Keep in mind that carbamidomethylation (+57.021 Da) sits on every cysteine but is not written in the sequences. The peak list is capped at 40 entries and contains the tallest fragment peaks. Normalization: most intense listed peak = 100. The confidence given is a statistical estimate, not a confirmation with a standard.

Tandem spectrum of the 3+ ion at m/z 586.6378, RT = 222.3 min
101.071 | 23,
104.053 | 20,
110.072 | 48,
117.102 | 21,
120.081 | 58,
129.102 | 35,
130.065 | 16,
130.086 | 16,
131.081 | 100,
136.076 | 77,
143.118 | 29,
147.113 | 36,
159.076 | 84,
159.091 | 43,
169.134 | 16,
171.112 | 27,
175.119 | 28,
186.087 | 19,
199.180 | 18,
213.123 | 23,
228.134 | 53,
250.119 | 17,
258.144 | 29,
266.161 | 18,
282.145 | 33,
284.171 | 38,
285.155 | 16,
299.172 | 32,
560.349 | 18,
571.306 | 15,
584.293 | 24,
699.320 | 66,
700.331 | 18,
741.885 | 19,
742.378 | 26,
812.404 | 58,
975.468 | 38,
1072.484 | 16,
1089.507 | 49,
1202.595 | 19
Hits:
#1 SAVQGLLNYIN[Deamidated]NWHK	95%
Chemical formula: C80H120N22O23 | Calculated mass: 1756.8897 Da | Mass error: +1.1 ppm | Protein: Izumo sperm-egg fusion protein 4 (IZUMO4, Q1ZYL8) | Species: Homo sapiens
Peak assignments: imm Q 101.071 | imm H 110.072 | y1-H2O 129.102 | y1-NH3 130.086 | a2 131.081 | imm Y 136.076 | internal-AV-CO 143.118 | y1 147.113 | b2 159.076 | imm W 159.091 | internal-AV 171.112 | internal-QG 186.087 | internal-VQ 228.134 | b3 258.144 | y2-H2O 266.161 | y2 284.171 | internal-VQG 285.155 | internal-AVQ 299.172 | y4 584.293 | y5 699.320 | y6 812.404 | y7 975.468 | y8-NH3 1072.484 | y8 1089.507 | y9 1202.595

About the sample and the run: The sample material stems from Homo sapiens. The sample: material: ejaculated spermatozoa. The digest was prepared with trypsin. Ion dissociation was performed by HCD.